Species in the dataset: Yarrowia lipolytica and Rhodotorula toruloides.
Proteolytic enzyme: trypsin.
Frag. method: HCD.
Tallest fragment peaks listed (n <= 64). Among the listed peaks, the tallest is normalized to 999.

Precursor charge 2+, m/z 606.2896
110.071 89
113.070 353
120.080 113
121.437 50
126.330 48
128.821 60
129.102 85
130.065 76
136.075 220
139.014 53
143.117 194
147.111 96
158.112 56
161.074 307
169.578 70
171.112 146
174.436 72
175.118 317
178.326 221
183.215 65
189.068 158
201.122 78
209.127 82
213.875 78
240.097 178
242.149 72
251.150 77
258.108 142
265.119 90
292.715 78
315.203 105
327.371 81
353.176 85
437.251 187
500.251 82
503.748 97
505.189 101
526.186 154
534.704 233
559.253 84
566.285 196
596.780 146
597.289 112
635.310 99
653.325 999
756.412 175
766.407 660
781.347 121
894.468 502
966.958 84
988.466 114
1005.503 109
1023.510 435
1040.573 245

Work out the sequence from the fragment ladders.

The precursor has m/z 606.2896 and charge 2+, which gives a neutral mass of 1210.565 Da.

In the y series, reading runs from the C-terminus and begins at water plus a proton (19.018):
y1 175.118: +156.100 = R
y3 437.251: +262.133 = a gap that may be V + Y (this step gives no order)
y4 566.285: +129.034 = E
y5 653.325: +87.040 = S
y6 766.407: +113.082 = L/I
y7 894.468: +128.061 = Q
y8 1023.510: +129.042 = E
From the last y ion up to MH+: 188.06 = a gap that may be G + M, or S + T (this step gives no order)

The b-ion series, read from the N-terminus, with a start of 1.007 (one proton):
b2 189.068: +188.061 = a gap that may be G + M, or S + T (this step gives no order)
b ion 559.253: +370.185 = a gap, left open

Result: <gap 188.061>EQLSE<gap 262.133>R, incomplete where a mass is shown. Mass does not tell L from I, so L stands for either.

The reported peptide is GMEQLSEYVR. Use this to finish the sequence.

- GM: calculated 188.062, observed 188.061
- YV: calculated 262.132, observed 262.133
Whole peptide: calculated 1210.565 Da, measured 1210.565.

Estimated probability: 99%
Interpreted peaks:
175.12  y1 +R
437.25  y3 +YV
566.29  y4 +E
653.33  y5 +S
766.41  y6 +L
894.47  y7 +Q
1023.51  y8 +E
189.07  b2 +GM
559.25  b5 +EQL
635.31  y5-18
1005.50  y8-18
503.75  y8-17^2
161.07  a2
597.29  prec-18^2
201.12  internal LS
240.10  internal EQ-18
242.15  internal QL
258.11  internal EQ
136.08  imm Y